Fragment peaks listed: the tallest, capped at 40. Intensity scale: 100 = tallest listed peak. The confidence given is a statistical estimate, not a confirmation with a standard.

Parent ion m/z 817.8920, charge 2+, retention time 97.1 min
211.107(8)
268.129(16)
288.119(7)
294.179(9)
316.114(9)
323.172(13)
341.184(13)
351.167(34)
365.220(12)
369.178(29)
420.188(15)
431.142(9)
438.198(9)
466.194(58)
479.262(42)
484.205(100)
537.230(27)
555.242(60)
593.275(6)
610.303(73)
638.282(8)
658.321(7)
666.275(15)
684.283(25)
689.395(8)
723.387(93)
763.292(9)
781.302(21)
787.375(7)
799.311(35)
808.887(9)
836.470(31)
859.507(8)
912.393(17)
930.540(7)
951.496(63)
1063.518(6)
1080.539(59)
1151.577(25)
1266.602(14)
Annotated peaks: y2 +FK at 294.179; y3 +A at 365.220; y4 +N at 479.262; y5 +M at 610.303; y6 +L at 723.387; y7 +I at 836.470; y8 +D at 951.496; y9 +E at 1080.539; y10 +A at 1151.577; y11 +D at 1266.602; b2 +LN(-nh3) at 211.107; b3 +G at 268.129; b4 +T at 369.178; b5 +D at 484.205; b6 +A at 555.242; b7 +E at 684.283; b8 +D at 799.311; b9 +I at 912.393; y5-NH3 at 593.275; y9-NH3 at 1063.518; b4-H2O at 351.167; b5-H2O at 466.194; b6-H2O at 537.230; b7-H2O at 666.275; b8-H2O at 781.302; a4 at 341.184; precursor-H2O^2 at 808.887; internal TDA at 288.119; internal DAE at 316.114; internal DAED at 431.142
Putative peptide: LN(-nh3)GTDAEDILMNAFK, fair
Neutral mass: 1633.769 Da

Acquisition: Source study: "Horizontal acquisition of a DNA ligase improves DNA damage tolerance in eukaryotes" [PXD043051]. This one is from Adineta vaga. Sample details: material: whole animal soluble protein extract. Proteins were proteolysed with trypsin. Which instrument? timsTOF Pro.